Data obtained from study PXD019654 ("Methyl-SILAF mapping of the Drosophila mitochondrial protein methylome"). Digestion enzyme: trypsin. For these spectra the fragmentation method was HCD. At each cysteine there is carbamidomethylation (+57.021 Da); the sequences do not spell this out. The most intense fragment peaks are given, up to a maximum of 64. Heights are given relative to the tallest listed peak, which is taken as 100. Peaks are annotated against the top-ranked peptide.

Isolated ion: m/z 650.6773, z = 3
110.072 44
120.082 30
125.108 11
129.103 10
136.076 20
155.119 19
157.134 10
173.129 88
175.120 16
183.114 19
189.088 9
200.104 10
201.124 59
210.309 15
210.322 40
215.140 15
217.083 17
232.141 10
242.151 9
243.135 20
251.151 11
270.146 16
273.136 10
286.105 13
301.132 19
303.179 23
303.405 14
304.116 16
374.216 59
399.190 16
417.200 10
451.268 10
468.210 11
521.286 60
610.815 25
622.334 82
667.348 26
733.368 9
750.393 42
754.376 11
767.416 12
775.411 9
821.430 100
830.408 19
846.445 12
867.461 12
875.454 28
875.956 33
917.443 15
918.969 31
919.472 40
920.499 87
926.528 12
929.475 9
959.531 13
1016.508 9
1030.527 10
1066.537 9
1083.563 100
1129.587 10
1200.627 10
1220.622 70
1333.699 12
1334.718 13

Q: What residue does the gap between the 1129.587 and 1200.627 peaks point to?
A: The gap amounts to 71.040; the matching residue is alanine (A) at residue mass 71.037.

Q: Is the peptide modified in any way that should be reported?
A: None.

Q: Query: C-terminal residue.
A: R = arginine.

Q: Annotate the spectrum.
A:
| m/z | ion |
|---|---|
| 175.120 | y1 +R |
| 232.141 | y2 +G |
| 303.179 | y3 +A |
| 374.216 | y4 +A |
| 521.286 | y5 +F |
| 622.334 | y6 +T |
| 750.393 | y7 +Q |
| 821.430 | y8 +A |
| 920.499 | y9 +V |
| 1083.563 | y10 +Y |
| 1220.622 | y11 +H |
| 610.815 | y11^2 |
| 1333.699 | y12 +L |
| 767.416 | y14^2 +SL |
| 875.454 | y16^2 +SE |
| 918.969 | y17^2 +S |
| 201.124 | b2 +LS |
| 417.200 | b4 +SE |
| 867.461 | b8 |
| 1030.527 | b9 +Y |
| 1129.587 | b10 +V |
| 1200.627 | b11 +A |
| 733.368 | y7-NH3 |
| 1066.537 | y10-NH3 |
| 183.114 | b2-H2O |
| 270.146 | b3-H2O |
| 399.190 | b4-H2O |
| 173.129 | a2 |
| 189.088 | SE-CO internal |
| 200.104 | AQ internal |
| 217.083 | SE internal |
| 251.151 | LH internal |
| 273.136 | HY-CO internal |
| 286.105 | SSE-H2O internal |
| 301.132 | HY internal |
| 304.116 | SSE internal |
| 451.268 | SLLH internal |
| 110.072 | H immonium |
| 120.082 | F immonium |
| 136.076 | Y immonium |
| 875.956 | y16^2 isotope |
| 919.472 | y17^2 isotope |

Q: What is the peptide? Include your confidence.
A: LSSESLLHYVAQTFAAGR (near certain)